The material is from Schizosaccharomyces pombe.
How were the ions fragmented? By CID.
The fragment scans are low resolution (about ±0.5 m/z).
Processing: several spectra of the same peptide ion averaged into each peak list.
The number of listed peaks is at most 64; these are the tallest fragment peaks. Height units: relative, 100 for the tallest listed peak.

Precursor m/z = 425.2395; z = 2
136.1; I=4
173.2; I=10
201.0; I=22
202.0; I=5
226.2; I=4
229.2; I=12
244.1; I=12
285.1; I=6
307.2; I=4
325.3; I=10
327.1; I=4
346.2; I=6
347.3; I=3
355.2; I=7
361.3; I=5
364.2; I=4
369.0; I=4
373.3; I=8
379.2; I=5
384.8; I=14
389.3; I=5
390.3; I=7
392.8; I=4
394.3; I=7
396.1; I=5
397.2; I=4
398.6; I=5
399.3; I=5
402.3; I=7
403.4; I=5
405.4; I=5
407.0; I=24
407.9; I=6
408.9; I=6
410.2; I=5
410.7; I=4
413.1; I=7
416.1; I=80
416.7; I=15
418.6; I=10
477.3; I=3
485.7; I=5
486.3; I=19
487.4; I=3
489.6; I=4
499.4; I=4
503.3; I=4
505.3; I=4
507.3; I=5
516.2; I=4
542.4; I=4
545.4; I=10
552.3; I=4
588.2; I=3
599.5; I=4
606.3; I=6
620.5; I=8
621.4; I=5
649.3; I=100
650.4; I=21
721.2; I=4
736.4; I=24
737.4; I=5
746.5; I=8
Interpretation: LSYLEPK - 0.98
Modifications: none
Elemental formula: C40H64N8O12
Calculated mass: 848.4644 Da
Intensity explained: 56%
Bond coverage: 5 of 6
Protein: Dihydrosphingosine 1-phosphate phosphatase C823.11 (SPAC823.11, Q9P6N5)
Species: Schizosaccharomyces pombe
Order taken from the database: P6-K7
Peak labels:
136.1; I=4 = imm Y
173.2; I=10 = a2
201.0; I=22 = b2
202.0; I=5 = ?
226.2; I=4 = ?
229.2; I=12 = ?
244.1; I=12 = y2
285.1; I=6 = ?
307.2; I=4 = ?
325.3; I=10 = y5(2+)
327.1; I=4 = ?
346.2; I=6 = b3-H2O
347.3; I=3 = ?
355.2; I=7 = y3-H2O
361.3; I=5 = ?
364.2; I=4 = b3
369.0; I=4 = ?
373.3; I=8 = y3
379.2; I=5 = ?
384.8; I=14 = ?
389.3; I=5 = ?
390.3; I=7 = ?
392.8; I=4 = ?
394.3; I=7 = ?
396.1; I=5 = ?
397.2; I=4 = ?
398.6; I=5 = ?
399.3; I=5 = ?
402.3; I=7 = ?
403.4; I=5 = ?
405.4; I=5 = ?
407.0; I=24 = ?
407.9; I=6 = ?
408.9; I=6 = ?
410.2; I=5 = ?
410.7; I=4 = ?
413.1; I=7 = ?
416.1; I=80 = precursor-H2O(2+)
416.7; I=15 = ?
418.6; I=10 = ?
477.3; I=3 = b4
485.7; I=5 = ?
486.3; I=19 = y4
487.4; I=3 = y4 M+1
489.6; I=4 = ?
499.4; I=4 = ?
503.3; I=4 = ?
505.3; I=4 = ?
507.3; I=5 = ?
516.2; I=4 = ?
542.4; I=4 = ?
545.4; I=10 = ?
552.3; I=4 = ?
588.2; I=3 = b5-H2O
599.5; I=4 = ?
606.3; I=6 = b5
620.5; I=8 = ?
621.4; I=5 = ?
649.3; I=100 = y5
650.4; I=21 = y5 M+1
721.2; I=4 = ?
736.4; I=24 = y6
737.4; I=5 = y6 M+1
746.5; I=8 = ?